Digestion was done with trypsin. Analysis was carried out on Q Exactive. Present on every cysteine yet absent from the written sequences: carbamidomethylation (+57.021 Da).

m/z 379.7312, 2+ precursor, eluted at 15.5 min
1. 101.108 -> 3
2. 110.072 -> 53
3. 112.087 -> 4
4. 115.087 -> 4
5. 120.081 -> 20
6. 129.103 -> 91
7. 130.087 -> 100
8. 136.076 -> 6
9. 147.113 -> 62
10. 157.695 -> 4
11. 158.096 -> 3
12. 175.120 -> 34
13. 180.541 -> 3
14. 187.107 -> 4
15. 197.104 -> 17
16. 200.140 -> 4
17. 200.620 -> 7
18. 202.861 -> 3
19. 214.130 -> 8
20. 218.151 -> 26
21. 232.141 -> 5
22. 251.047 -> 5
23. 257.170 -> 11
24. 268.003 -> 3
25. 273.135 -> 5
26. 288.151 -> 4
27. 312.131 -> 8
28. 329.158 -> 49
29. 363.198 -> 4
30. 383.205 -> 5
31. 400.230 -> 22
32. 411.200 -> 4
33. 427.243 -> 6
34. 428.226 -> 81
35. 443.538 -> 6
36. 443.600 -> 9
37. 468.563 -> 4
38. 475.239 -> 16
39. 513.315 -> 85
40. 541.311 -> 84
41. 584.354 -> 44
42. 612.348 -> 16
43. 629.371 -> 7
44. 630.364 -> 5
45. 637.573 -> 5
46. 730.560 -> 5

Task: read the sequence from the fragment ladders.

Precursor neutral mass is 757.448 Da (m/z 379.7312, charge state 2+).

b series, read from the N-terminus, beginning at a proton (1.007):
b2 214.130: +213.123 = a mass that would fit G + R, or N + V
b3 329.158: +115.028 = D
b4 428.226: +99.068 = V
b5 541.311: +113.085 = L/I
b6 612.348: +71.037 = A
Gap between the last b ion and the whole peptide (MH+, less water): 128.10 = K

What the steps support is <gap 213.123>DVLAK; they leave the rest open. Leu and Ile weigh the same, so both are written L.

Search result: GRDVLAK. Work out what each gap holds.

213.123 Da is GR, whose residues add up to 213.123.
The peptide's calculated mass is 757.445 Da.

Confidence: high
Annotated peaks:
  101.108 Imm-K
  112.087 Imm-R-NH3
  129.103 y1-H2O
  130.087 y1-NH3
  147.113 y1
  197.104 b2-NH3
  200.140 y2-H2O
  214.130 b2
  218.151 y2
  312.131 b3-NH3
  329.158 b3
  400.230 a4
  411.200 b4-NH3
  428.226 b4
  513.315 a5
  541.311 b5
  584.354 a6
  612.348 b6